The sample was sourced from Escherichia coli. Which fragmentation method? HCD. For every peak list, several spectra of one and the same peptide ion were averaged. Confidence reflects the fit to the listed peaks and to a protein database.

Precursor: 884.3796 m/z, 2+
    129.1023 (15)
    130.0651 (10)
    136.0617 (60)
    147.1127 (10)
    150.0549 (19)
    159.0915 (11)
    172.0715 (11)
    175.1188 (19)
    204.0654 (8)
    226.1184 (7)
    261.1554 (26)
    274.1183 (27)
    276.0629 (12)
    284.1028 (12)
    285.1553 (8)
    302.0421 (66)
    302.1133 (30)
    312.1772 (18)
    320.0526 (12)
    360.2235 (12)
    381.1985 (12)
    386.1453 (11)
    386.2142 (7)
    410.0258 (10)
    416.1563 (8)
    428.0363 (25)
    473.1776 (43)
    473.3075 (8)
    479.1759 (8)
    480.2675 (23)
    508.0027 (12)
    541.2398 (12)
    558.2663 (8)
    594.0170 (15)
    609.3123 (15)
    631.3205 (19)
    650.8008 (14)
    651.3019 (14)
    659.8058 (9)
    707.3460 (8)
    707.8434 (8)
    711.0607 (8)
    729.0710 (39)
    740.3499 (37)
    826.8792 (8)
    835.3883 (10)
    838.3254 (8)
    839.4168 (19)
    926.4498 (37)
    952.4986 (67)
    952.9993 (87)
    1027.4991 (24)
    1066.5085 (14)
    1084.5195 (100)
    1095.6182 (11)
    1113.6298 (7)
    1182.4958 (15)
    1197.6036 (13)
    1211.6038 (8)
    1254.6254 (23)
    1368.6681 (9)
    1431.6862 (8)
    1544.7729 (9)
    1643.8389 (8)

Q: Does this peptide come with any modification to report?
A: Yes (phosphorylation on S13).

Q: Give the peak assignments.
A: 175.1188 = y1 +R | 312.1772 = y2 +H | 479.1759 = y3 +S[Phospho] | 838.3254 = y6 +MEV | 1182.4958 = y10 | 302.1133 = b2 +DW | 416.1563 = b3 +N | 473.1776 = b4 +G | 381.1985 = y3-H3PO4 | 480.2675 = y4-H3PO4 | 609.3123 = y5-H3PO4 | 740.3499 = y6-H3PO4 | 839.4168 = y7-H3PO4 | 926.4498 = y8-H3PO4 | 1027.4991 = y9-H3PO4 | 1084.5195 = y10-H3PO4 | 1197.6036 = y11-H3PO4 | 1254.6254 = y12-H3PO4 | 1368.6681 = y13-H3PO4 | 284.1028 = b2-H2O | 274.1183 = a2 | 835.3883 = prec-H3PO4++ | 172.0715 = internal NG | 285.1553 = internal NGL | 159.0915 = imm. W

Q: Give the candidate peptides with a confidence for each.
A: DWNGLGTSVMEVS[Phospho]HR (near certain, 99%)

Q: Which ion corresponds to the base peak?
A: Assignment for m/z 1084.5195: y10-H3PO4, i.e. the last 10 residues (GTSVMEVSHR), charge 1+ after loss of phosphoric acid.

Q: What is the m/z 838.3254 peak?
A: For m/z 838.3254, the assignment is y6: the last 6 residues (MEVSHR), charge 1+.